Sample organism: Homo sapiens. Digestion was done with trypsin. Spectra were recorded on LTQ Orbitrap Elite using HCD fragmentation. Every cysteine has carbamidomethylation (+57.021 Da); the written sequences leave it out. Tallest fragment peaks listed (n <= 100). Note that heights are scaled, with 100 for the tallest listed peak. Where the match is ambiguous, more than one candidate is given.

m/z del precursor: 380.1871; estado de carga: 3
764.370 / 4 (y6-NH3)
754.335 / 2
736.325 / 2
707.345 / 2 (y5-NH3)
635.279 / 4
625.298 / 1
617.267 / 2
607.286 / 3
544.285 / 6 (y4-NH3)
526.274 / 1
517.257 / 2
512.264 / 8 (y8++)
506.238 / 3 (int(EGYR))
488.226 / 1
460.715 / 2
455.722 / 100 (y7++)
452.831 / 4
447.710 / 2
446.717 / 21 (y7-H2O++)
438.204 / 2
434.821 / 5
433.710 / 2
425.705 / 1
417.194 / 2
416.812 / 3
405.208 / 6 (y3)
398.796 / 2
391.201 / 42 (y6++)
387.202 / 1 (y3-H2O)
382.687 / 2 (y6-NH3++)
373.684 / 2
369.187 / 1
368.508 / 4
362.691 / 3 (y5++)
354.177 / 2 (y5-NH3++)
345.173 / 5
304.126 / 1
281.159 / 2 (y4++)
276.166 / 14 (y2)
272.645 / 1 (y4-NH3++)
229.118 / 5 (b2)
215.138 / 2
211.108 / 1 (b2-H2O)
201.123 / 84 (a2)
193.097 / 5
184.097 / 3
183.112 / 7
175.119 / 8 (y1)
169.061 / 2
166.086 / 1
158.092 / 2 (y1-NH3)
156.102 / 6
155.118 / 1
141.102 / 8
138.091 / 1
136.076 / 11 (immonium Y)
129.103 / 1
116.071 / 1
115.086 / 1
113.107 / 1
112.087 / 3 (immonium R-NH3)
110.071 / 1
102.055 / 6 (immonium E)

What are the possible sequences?
DLEGYRETR [firm]

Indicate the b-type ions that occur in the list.
b2.

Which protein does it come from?
N-alpha-acetyltransferase 15, NatA auxiliary subunit (NAA15, Q9BXJ9), residues 129 to 137 (not unique: other genes encoding it, 1).

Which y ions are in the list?
y1, y2, y3, y4, y5, y6, y7 and y8.

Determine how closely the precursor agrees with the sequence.
Calculation gives m/z 380.1878, hence an error of -1.7 ppm.